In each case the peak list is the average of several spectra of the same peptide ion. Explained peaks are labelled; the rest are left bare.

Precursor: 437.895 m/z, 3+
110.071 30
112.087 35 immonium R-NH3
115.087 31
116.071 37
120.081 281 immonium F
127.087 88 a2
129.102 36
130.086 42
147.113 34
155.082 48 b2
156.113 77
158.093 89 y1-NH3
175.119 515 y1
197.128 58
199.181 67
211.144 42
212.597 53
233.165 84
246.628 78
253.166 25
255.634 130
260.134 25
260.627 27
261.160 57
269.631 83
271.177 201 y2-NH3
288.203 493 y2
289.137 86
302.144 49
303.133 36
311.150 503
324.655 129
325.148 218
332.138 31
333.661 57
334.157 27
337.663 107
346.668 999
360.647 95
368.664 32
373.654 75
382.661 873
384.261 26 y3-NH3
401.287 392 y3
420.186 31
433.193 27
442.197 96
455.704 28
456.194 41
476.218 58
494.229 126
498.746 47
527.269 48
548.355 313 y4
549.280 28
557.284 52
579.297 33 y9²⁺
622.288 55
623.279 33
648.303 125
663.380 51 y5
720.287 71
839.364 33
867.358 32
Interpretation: GPTLLEDFILR and a potassium ion in place of a proton (+37.956 Da), position not fixed by the fragments [99%]
From protein: Catalase HPII (katE, P21179)

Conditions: Source organism: Escherichia coli. Fragmentation | HCD.